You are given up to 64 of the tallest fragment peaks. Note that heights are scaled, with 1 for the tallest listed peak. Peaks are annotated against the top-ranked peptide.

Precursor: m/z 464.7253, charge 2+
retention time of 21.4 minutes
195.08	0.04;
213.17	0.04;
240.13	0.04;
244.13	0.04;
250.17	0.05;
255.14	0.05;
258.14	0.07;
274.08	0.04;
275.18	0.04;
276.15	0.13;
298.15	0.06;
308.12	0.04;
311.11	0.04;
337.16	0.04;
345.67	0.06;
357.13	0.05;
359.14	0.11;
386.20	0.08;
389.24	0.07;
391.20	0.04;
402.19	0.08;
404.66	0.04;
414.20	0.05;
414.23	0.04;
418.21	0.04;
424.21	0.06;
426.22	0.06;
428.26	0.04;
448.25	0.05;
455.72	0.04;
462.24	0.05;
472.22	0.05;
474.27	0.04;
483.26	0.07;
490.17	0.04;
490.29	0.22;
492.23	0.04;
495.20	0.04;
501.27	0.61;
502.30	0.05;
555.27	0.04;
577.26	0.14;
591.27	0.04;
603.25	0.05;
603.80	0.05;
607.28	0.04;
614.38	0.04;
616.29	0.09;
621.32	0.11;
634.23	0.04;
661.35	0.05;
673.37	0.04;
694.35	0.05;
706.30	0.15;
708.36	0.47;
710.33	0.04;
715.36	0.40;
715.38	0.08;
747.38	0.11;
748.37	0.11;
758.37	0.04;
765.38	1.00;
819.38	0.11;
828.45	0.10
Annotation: y(2)-H2O = 258.14 | y(2) = 276.15 | b(3) = 308.12 | y(6)-H2O(2+) = 345.67 | y(3) = 389.24 | parent-H2O(2+) = 455.72 | y(4) = 490.29 | y(5) = 621.32 | y(6) = 708.36 | y(7)-H2O = 747.38 | y(7) = 765.38
Shortlist:
1) YGSMTIEK (0.99)
Modified residues: none
Molecular formula: C40H65N9O14S
Mass error: -1.2 ppm
Source protein: Ferrochelatase (hemH, A0A1J7BUK0)
Taxon: Flavobacterium johnsoniae
Observed mass: 927.436 Da

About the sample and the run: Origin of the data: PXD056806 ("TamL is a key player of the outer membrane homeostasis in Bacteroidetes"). The sample was obtained from Flavobacterium johnsoniae. Conditions of this sample: medium: CYE medium. Digestion: trypsin. MS/MS acquired on timsTOF Pro.